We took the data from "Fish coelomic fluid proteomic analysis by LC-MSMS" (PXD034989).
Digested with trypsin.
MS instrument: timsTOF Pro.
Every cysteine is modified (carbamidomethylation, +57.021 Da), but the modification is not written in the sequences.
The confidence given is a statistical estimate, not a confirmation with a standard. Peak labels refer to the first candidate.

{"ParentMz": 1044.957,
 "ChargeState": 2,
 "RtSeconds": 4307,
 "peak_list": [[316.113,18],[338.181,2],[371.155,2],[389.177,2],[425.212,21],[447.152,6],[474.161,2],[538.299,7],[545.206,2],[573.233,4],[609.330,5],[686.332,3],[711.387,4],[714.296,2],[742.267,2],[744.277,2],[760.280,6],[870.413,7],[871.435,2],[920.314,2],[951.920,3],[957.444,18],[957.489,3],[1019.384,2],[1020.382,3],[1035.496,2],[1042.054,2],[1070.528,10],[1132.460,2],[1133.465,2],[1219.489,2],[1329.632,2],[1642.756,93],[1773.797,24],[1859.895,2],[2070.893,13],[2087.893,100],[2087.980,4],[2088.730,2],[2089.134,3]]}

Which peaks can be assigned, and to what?
338.181: y2 +YR; 425.212: y3 +S; 538.299: y4 +L; 609.330: y5 +A; 870.413: y7 +CT; 957.444: y8 +S; 1070.528: y9 +L; 1329.632: y11 +CV; 1642.756: y14 +PSE; 1773.797: y15 +M; 951.920: y16^2 +E; 316.113: b3 +DAE; 447.152: b4 +M; 760.280: b7 +PSE; 920.314: b8 +C; 1019.384: b9 +V; 1132.460: b10 +L; 1219.489: b11 +S; 742.267: b7-18; 474.161: int PSEC; 573.233: int PSECV; 1133.465: b10+i

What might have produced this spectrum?
DAEMPSECVLSCTALSYR
Match probability: 99%
Could also be: none in contention